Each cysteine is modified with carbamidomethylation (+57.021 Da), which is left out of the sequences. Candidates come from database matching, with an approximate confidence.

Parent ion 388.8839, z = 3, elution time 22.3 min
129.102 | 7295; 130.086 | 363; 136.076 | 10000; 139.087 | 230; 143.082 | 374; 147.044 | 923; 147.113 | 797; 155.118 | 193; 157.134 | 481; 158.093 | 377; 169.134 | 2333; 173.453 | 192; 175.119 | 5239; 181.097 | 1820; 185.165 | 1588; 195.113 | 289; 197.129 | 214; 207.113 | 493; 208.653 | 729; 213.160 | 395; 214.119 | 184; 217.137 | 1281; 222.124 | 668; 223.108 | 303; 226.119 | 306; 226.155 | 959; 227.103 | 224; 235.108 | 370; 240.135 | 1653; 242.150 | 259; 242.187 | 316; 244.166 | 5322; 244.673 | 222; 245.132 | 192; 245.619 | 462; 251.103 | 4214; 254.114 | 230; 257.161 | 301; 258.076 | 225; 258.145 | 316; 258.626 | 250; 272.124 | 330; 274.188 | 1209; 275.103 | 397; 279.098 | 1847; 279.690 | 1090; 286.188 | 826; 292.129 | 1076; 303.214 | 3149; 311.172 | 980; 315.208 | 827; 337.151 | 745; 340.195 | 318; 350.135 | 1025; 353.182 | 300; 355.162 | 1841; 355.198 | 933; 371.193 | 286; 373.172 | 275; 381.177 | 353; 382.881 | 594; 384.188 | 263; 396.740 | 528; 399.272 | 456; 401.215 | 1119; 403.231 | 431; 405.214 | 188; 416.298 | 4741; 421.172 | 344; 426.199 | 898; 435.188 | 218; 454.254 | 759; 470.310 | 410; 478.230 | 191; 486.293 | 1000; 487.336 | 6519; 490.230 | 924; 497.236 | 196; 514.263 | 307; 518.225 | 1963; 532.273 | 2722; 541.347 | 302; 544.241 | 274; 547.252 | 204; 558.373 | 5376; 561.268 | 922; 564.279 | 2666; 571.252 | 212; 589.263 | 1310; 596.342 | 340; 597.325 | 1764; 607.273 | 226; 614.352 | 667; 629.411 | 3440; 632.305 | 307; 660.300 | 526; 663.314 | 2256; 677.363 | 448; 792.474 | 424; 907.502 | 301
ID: EKDYAAALKR, probability 99%
Monoisotopic mass: 1163.6299 Da; Precursor error: -0.0 ppm; Bonds covered: 8 of 9; Precursor neutral mass: 1163.630 Da; Order not fixed by the main ion series: E1-K2
Annotation:
y1 175.12
y2 303.21
y3 416.30
y3 2+ 208.65
y4 487.34
y5 558.37
y5 2+ 279.69
y6 629.41
y6 2+ 315.21
y7 792.47
y7 2+ 396.74
y8 907.50
y8 2+ 454.25
b2 258.15
b3 373.17
b5 607.27
y1-NH3 158.09
y2-NH3 286.19
y3-NH3 399.27
y4-NH3 470.31
y5-NH3 541.35
b2-H2O 240.14
b3-H2O 355.16
b4-H2O 518.23
b5-H2O 589.26
b6-H2O 660.30
precursor-H2O 3+ 382.88
internal AA 143.08
internal YA-CO 207.11
internal AAA 214.12
internal YA 235.11
internal LK 242.19
internal DY-CO 251.10
internal DY 279.10
internal DYA 350.14
internal DYAA 421.17
internal KDYA 478.23
imm. Y 136.08

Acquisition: The study's record names Sulfurospirillum multivorans and Sulfurospirillum cavolei NBRC 109482. Proteomics of Sulfurospirillum multivorans and Sulfurospirillum cavolei to study fermentative hydrogen production. Cells were grown on pyruvate alone (fermentation) or pyruvate with fumarate as electron acceptor (respiration), and their proteomes were compared to identify the hydrogenase and enzymes involved in fermentation. The sample: material: cells; extract: crude extract, short SDS gel cleanup. Enzymatic digestion was performed using trypsin. Tandem mass spectra were obtained on Orbitrap Fusion by means of HCD fragmentation.